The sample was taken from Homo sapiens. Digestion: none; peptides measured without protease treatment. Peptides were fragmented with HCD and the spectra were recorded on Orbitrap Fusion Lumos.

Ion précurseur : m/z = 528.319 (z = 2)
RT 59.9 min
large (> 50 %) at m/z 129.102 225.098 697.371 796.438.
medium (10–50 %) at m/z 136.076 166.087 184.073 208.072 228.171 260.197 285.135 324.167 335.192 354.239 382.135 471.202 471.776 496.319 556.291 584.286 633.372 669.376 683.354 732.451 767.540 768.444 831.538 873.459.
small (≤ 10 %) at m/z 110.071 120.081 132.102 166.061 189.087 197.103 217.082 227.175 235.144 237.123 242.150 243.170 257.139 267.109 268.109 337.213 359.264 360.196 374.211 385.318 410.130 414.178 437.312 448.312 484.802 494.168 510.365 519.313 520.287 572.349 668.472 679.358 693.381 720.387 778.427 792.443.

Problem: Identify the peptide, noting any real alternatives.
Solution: SHVM(ox)LIVKI (high, 99%)

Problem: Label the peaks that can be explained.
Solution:
132.10,y1
260.20,y2
359.26,y3
831.54,y7
484.80,y8^2
225.10,b2
324.17,b3
471.20,b4
584.29,b5
697.37,b6
796.44,b7
243.17,y2-NH3
668.47,y6-CH4SO
767.54,y7-CH4SO
520.29,b5-CH4SO
633.37,b6-CH4SO
679.36,b6-H2O
778.43,b7-H2O
197.10,a2
556.29,a5
669.38,a6
768.44,a7
496.32,parent-CH4SO^2
519.31,parent-H2O^2
227.18,int. LI
228.17,int. VK
360.20,int. VM(ox)L
374.21,int. M(ox)LI
110.07,H immonium

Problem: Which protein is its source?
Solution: Solute carrier organic anion transporter family member 1B1 (SLCO1B1, Q9Y6L6), residues 554 to 562.

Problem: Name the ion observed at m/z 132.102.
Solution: It is y1 at m/z 132.102: the last residue (I), charge 1+.

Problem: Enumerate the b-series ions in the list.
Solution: b2, b3, b4, b5, b6 and b7.